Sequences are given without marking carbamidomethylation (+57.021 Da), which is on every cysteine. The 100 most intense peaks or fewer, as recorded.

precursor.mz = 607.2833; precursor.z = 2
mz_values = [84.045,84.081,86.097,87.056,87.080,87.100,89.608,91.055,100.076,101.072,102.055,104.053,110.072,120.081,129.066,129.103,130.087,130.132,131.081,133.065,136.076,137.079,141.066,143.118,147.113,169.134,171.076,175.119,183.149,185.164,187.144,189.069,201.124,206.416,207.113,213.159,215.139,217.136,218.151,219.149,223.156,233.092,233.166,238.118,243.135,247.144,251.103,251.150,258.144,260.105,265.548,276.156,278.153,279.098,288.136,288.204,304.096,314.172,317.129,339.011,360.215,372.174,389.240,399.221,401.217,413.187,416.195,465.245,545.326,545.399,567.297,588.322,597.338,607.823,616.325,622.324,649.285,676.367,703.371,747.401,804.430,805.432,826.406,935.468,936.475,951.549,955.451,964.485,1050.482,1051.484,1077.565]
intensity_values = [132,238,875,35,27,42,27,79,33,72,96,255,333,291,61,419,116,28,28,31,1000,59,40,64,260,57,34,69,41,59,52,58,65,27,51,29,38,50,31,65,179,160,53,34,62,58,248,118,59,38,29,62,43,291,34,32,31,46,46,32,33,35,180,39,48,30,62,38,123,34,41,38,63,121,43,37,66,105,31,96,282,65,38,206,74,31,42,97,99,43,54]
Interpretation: YDMGAMGVLEK, 0.99
PTMs: none; Elemental formula: C52H84N12O17S2; Theoretical neutral mass: 1212.5519 Da; Precursor error: +0.1 ppm; Share of listed intensity explained: 63%; Taxon: Anaerostipes caccae; Observed mass: 1212.552 Da; Residues the ladder does not order: Y1-D2, G7-V8
Fragment ions: {"84.045": "immonium E-H2O", "84.081": "immonium K-NH3", "86.097": "immonium L/I", "87.100": "immonium L/I iso1", "101.072": "GA-CO internal", "102.055": "immonium E", "104.053": "immonium M", "129.066": "GA internal", "129.103": "y1-H2O", "130.087": "y1-NH3", "136.076": "immonium Y", "137.079": "immonium Y iso1", "147.113": "y1", "185.164": "VL-CO internal", "189.069": "MG internal", "213.159": "VL internal", "215.139": "LE-CO internal", "243.135": "LE internal", "251.103": "a2", "258.144": "y2-H2O", "260.105": "MGA internal", "276.156": "y2", "279.098": "b2", "288.136": "MGV internal", "304.096": "DMG internal", "317.129": "GAMG internal", "389.240": "y3", "399.221": "GVLE internal", "545.326": "y5", "676.367": "y6", "747.401": "y7", "804.430": "y8", "805.432": "y8 iso1", "935.468": "y9", "936.475": "y9 iso1"}

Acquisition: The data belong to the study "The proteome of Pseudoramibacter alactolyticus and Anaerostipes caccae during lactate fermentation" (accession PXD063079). Species in the dataset: Anaerostipes caccae and Pseudoramibacter alactolyticus. Sample details: material: cells; time: mid-exponential phase. Digestion was done with trypsin. Instrument and fragmentation method: Q Exactive, HCD.